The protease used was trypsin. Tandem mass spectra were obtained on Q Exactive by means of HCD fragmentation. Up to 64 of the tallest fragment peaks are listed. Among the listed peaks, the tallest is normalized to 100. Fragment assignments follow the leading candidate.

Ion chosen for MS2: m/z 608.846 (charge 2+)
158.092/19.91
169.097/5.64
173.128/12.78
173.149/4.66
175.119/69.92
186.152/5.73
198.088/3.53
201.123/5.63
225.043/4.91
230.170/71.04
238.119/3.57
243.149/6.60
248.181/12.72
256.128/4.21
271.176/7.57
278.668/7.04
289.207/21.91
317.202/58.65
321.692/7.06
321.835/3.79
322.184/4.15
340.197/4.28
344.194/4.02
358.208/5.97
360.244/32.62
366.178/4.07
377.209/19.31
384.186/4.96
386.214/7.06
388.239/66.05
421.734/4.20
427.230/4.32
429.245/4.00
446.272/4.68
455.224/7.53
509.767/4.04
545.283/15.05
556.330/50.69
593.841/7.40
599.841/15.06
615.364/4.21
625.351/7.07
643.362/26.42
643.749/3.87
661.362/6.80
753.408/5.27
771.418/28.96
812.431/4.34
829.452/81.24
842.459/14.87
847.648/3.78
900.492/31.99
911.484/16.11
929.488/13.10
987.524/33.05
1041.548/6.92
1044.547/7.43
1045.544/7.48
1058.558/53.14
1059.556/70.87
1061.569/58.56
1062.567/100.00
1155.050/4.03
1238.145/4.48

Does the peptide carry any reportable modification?
Yes. To be listed: a TMT 6/10/11-plex tag on the N-terminus.

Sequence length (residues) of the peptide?
The peptide has 10 residues.

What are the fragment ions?
175.119,y1+
446.272,y4+
661.362,y6+
829.452,y8+
900.492,y9+
317.202,b1+
388.239,b2+
556.330,b4+
643.362,b5+
771.418,b6+
842.459,b7+
929.488,b8+
158.092,y1-NH3+
271.176,y2-NH3+
358.208,y3-NH3+
429.245,y4-NH3+
812.431,y8-NH3+
625.351,b5-H2O+
753.408,b6-H2O+
911.484,b8-H2O+
289.207,a1+
360.244,a2+
615.364,a5+
599.841,precursor-H2O++
169.097,int AP
173.128,int SL-CO
201.123,int SL
238.119,int PAS-H2O
256.128,int PAS
384.186,int PASQ
455.224,int PASQA
230.170,intact tag

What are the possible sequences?
1. [+229.1629]-SAPASQASLR [firm, 99%]

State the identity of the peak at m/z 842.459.
The m/z 842.459 peak is b7+, meaning the first 7 residues (SAPASQA), charge 1+.